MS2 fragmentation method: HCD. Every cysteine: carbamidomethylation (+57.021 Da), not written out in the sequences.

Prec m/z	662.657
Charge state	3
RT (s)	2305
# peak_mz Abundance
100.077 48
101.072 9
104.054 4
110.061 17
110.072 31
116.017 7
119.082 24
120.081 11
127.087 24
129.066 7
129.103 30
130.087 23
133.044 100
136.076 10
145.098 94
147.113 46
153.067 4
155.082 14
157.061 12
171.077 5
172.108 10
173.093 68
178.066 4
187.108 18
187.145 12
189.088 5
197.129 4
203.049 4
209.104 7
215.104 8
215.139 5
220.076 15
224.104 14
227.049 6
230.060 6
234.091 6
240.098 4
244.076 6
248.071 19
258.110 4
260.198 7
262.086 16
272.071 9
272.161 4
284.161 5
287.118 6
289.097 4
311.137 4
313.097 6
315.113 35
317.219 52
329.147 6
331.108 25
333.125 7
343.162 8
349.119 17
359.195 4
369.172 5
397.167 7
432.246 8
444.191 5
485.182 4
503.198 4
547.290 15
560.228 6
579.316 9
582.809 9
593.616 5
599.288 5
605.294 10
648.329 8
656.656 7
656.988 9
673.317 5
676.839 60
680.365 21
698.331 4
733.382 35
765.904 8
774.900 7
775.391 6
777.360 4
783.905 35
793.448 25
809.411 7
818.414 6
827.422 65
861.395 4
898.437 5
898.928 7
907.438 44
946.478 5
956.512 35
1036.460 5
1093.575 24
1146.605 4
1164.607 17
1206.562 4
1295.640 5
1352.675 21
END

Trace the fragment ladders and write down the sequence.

In neutral form, the 3+ precursor at m/z 662.657 has a mass of 1984.949 Da.

y fragments, read from the C-terminus, starting with one water and one proton (19.018):
y1 147.113: +128.095 = K
y2 260.198: +113.085 = L/I
y3 317.219: +57.021 = G
y4 432.246: +115.027 = D
y5 579.316: +147.070 = F
y6 680.365: +101.049 = T
y7 793.448: +113.083 = L/I
y8 956.512: +163.064 = Y
y9 1093.575: +137.063 = H
y10 1164.607: +71.032 = A
y11 1295.640: +131.033 = M
y12 1352.675: +57.035 = G
Gap between the last y ion and the whole peptide (MH+): 633.28 = a gap that this step does not resolve

The b ladder begins at 1.007 (a proton) and is read from the N-terminus:
b2 173.093: +172.086 = a gap that may be A + T (this step gives no order)
b3 333.125: +160.032 = C(+57.02)

Given the precursor mass, the b ion at 333.125 and the y ion at 1352.675 break bonds that are 301.16 apart: a gap that this step does not resolve

Partial sequence: [172.086]C[301.16]GMAHYLTFDGLK. Mass does not tell L from I, so L stands for either.

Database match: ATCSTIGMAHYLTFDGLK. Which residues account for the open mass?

The gap of 172.086 is AT, calculated 172.085.
The gap of 301.16 is STI, calculated 301.164.
Total: 1984.939 Da calculated, 1984.949 Da from the precursor.

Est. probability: 99%
Explained peaks:
147.113  y1
260.198  y2
317.219  y3
432.246  y4
579.316  y5
680.365  y6
793.448  y7
956.512  y8
1093.575  y9
547.290  y9++
1164.607  y10
582.809  y10++
1295.640  y11
648.329  y11++
1352.675  y12
676.839  y12++
733.382  y13++
783.905  y14++
827.422  y15++
907.438  y16++
605.294  y16+++
173.093  b2
333.125  b3
129.103  y1-H2O
130.087  y1-NH3
1146.605  y10-H2O
774.900  y14-H2O++
775.391  y14-NH3++
818.414  y15-H2O++
898.437  y16-H2O++
898.928  y16-NH3++
155.082  b2-H2O
315.113  b3-H2O
503.198  b5-H2O
145.098  a2
656.656  precursor-H2O+++
171.077  internal ST-H2O
187.145  internal TI-CO
189.088  internal ST
197.129  internal TI-H2O
209.104  internal AH
215.139  internal TI
220.076  internal CS-CO
230.060  internal CS-H2O
234.091  internal TC-CO
244.076  internal TC-H2O
248.071  internal CS
262.086  internal TC
272.161  internal TIG
331.108  internal TCS-H2O
349.119  internal TCS
359.195  internal STIG
397.167  internal GMAH
104.054  Imm-M
110.072  Imm-H
120.081  Imm-F
133.044  Imm-C(cam)
136.076  Imm-Y
656.988  precursor-H2O+++ 13C